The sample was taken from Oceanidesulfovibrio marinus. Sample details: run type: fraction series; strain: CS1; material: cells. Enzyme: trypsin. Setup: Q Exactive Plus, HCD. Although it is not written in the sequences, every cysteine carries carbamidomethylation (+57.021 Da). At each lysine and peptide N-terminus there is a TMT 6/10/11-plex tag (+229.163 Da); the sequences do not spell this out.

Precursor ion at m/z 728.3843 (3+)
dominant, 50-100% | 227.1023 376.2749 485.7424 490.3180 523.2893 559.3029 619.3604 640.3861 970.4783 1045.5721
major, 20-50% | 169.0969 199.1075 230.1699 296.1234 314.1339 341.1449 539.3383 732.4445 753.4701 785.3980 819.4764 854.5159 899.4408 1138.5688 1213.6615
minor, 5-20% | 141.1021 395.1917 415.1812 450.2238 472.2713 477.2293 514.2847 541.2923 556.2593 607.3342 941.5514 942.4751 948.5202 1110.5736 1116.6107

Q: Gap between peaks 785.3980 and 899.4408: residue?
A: Gap of 114.0428 observed, consistent with residue mass 114.0429 for asparagine (N).

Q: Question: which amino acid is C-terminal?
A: That is lysine (K).

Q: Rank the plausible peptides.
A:
1. QNSPENAPAPESLENK - 0.99

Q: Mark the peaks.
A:
int(AP-CO): 141.1021
int(AP): 169.0969
int(PE-CO): 199.1075
int(PE): 227.1023
cleaved tag: 230.1699
int(SPE-H2O): 296.1234
int(SPE): 314.1339
int(PEN): 341.1449
y1: 376.2749
int(PAPE): 395.1917
b2: 472.2713
y2: 490.3180
y7-H2O^2: 514.2847
y7^2: 523.2893
b3-H2O: 541.2923
int(PESLE): 556.2593
b3: 559.3029
y9^2: 607.3342
y3: 619.3604
y4: 732.4445
b5: 785.3980
y5: 819.4764
b6: 899.4408
y6: 948.5202
b7: 970.4783
y7: 1045.5721
a9: 1110.5736
y8: 1116.6107
b9: 1138.5688
y9: 1213.6615

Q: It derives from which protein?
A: CoB--CoM heterodisulfide reductase iron-sulfur subunit A family protein (E8L03_01880, A0ABX6NAY8), residues 6 to 21 (other genes whose proteins hold it: 1).

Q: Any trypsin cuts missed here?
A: No missed sites.

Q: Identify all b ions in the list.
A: b2, b3, b5, b6, b7 and b9.